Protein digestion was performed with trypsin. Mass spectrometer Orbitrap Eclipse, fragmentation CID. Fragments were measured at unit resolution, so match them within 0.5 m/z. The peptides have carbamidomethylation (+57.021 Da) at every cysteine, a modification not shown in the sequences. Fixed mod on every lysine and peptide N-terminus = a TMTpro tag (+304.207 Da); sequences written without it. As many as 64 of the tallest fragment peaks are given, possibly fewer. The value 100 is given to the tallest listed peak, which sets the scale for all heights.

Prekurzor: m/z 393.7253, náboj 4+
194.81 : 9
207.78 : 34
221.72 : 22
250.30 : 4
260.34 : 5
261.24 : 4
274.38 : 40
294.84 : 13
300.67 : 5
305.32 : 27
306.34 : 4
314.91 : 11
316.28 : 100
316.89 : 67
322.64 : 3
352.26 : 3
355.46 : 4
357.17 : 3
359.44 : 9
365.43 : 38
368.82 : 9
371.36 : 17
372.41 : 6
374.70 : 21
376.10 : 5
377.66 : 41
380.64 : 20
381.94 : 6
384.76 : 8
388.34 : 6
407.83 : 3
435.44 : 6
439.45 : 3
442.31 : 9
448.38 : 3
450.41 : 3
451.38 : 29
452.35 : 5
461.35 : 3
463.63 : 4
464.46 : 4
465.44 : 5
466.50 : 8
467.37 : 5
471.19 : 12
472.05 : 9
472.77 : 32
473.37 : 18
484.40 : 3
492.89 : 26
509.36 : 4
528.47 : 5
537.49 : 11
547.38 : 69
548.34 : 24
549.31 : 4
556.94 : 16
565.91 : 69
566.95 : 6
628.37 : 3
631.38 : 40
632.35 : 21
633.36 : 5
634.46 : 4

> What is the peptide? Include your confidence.
HGELQDHK
Certainty: 0.99

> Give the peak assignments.
- 565.91: y7^2
- 377.66: y7^3
- 472.77: y5^2
- 451.38: y1
- 492.89: b6^2
- 221.72: b1^2
- 374.70: b7^3
- 371.36: b4^2
- 294.84: y2^2
- 471.19: a2
- 314.91: b3^2
- 537.49: y6^2
- 442.31: b1
- 452.35: y1 13C
- 628.37: b3

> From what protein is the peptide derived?
Centrosome-associated protein CEP250 (CEP250, Q9BV73), residues 1858 to 1865.

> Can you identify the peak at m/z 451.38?
At m/z 451.38 the ion is y1, which denotes the last residue (K), charge 1+.

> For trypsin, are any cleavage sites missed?
No site was missed.

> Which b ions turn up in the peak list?
b1, b3, b4, b6 and b7.